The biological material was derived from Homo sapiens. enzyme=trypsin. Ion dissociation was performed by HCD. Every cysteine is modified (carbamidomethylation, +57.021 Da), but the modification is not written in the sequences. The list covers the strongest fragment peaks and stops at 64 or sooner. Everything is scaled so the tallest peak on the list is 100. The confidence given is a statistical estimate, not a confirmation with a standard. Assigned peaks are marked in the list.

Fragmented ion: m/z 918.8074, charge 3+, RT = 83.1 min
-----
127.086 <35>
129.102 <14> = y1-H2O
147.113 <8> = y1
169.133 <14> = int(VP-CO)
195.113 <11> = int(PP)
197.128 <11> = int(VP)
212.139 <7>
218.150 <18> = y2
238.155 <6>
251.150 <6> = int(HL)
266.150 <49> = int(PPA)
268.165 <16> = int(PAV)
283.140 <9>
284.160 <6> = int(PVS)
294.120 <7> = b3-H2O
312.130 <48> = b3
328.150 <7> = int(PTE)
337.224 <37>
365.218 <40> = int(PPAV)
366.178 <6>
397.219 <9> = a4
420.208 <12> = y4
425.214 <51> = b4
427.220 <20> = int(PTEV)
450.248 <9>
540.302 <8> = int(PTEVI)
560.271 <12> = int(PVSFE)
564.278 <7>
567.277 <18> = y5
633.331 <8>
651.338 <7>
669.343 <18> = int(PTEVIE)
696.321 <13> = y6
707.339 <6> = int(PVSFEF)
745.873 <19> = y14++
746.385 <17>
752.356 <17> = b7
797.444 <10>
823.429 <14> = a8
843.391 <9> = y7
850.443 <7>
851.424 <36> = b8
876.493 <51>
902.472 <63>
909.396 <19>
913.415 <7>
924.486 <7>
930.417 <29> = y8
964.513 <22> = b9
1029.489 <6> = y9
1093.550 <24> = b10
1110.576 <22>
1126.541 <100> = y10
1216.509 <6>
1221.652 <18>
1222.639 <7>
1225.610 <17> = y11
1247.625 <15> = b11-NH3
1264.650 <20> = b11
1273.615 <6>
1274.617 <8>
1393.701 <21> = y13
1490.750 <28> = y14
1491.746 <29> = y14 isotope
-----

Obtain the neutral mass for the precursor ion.
Taking the proton mass 1.00728 off the m/z and then multiplying by 3 gives 2753.400 Da.

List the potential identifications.
  SSHLPTEVIEK[+43.0058]PPAVPVSFEFSDAK 99%

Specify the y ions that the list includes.
y1, y2, y4, y5, y6, y7, y8, y9, y10, y11, y13 and y14.

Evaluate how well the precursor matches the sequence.
Taking 918.8043 as the calculated m/z, the error equals +3.3 ppm.

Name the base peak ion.
Identity of m/z 1126.541: y10 - the last 10 residues (PVSFEFSDAK), charge 1+.

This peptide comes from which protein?
Microtubule-associated protein 1B (MAP1B, P46821), residues 1345 to 1369.